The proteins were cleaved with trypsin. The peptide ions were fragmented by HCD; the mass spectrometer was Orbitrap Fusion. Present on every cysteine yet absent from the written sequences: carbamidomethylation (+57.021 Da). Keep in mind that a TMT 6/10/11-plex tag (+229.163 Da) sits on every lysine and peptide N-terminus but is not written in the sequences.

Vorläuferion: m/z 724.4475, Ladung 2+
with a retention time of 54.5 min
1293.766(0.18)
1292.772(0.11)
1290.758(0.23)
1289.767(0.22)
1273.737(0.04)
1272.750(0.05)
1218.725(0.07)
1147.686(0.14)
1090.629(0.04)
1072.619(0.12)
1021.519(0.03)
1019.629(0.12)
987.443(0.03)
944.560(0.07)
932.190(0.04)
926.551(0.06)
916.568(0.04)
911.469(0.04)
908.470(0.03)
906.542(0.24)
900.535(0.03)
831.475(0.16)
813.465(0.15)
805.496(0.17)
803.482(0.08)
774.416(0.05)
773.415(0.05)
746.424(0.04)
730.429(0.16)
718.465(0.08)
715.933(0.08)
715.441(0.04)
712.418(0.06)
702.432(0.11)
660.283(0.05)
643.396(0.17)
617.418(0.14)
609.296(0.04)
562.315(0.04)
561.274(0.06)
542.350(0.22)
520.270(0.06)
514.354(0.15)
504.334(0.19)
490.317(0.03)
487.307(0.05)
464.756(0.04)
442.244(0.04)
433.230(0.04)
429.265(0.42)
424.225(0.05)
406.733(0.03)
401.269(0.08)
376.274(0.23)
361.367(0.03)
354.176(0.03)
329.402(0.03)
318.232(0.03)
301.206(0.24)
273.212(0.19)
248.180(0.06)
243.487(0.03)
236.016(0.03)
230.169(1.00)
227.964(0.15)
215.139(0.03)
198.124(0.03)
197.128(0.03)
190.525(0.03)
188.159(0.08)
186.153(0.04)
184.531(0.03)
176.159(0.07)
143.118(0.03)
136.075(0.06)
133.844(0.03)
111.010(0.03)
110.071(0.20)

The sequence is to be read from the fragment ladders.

The neutral mass calculated from the precursor m/z 724.4475 and charge 2+ is 1446.880 Da.

y series, C-terminal residue first, counted from water plus a proton (19.018):
y1 376.274: +357.256 = K(+229.16)
y2 504.334: +128.060 = Q
y3 617.418: +113.084 = L/I
y4 718.465: +101.047 = T
y5 805.496: +87.031 = S
y6 906.542: +101.046 = T
y7 1019.629: +113.087 = L/I
y8 1147.686: +128.057 = Q
Beyond the last y ion, up to the whole peptide (MH+): 300.20 = A with the terminal +229.16

From a start of one proton (1.007), the b ions read from the N-terminal end:
b1 301.206: +300.199 = A with the terminal +229.16
b2 429.265: +128.059 = Q
b3 542.350: +113.085 = L/I
b4 643.396: +101.046 = T
b5 730.429: +87.033 = S
b6 831.475: +101.046 = T
b7 944.560: +113.085 = L/I
b8 1072.619: +128.059 = Q
Going from the last b ion to the whole peptide (MH+ minus water): 357.26 = K(+229.16)

We match the spectrum to AQLTSTLQK, calculated mass 1446.881 Da. The mass differences alone cannot distinguish L from I.

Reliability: almost certain, 99%
Labelled peaks:
- 197.128: int(LT-H2O)
- 215.139: int(LT)
- 230.169: cleaved tag
- 273.212: a1
- 301.206: b1
- 376.274: y1
- 401.269: a2
- 429.265: b2
- 487.307: y2-NH3
- 504.334: y2
- 514.354: a3
- 542.350: b3
- 617.418: y3
- 643.396: b4
- 702.432: a5
- 712.418: b5-H2O
- 715.441: precursor-H2O++
- 715.933: precursor-NH3++
- 718.465: y4
- 730.429: b5
- 803.482: a6
- 805.496: y5
- 813.465: b6-H2O
- 831.475: b6
- 906.542: y6
- 916.568: a7
- 926.551: b7-H2O
- 944.560: b7
- 1019.629: y7
- 1072.619: b8
- 1147.686: y8